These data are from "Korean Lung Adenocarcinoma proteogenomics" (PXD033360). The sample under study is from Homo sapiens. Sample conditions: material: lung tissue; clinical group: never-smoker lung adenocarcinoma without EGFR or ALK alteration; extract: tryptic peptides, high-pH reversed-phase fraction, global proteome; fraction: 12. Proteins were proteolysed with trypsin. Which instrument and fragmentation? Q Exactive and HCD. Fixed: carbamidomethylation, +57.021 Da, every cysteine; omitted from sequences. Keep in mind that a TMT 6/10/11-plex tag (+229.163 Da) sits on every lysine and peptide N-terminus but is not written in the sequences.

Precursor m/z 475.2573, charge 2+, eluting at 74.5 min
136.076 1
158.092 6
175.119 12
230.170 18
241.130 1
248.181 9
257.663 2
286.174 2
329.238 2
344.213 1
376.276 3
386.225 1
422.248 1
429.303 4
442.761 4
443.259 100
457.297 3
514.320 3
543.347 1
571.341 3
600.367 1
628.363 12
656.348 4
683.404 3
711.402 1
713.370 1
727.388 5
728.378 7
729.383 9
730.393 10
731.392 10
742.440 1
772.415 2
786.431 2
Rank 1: GGLGGGM(ox)R - confident
PTMs: oxidation on M7 | Elemental formula: C35[13C]4H69N12[15N]O12S | Calculated mass: 948.5014 Da | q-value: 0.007 | From protein: Ras GTPase-activating protein-binding protein 1 (G3BP1, Q13283) | Position in protein: 436-443 | Species: Homo sapiens | Neutral mass: 948.500 Da | Residues whose order the peaks leave open: G1-G2
Labelled peaks: 158.092 y1-NH3 | 175.119 y1 | 230.170 tag ion | 344.213 b2 | 429.303 a3 | 443.259 precursor-CH4SO 2+ | 457.297 b3 | 514.320 b4 | 543.347 a5 | 571.341 b5 | 600.367 a6 | 628.363 b6 | 711.402 b7-CH4SO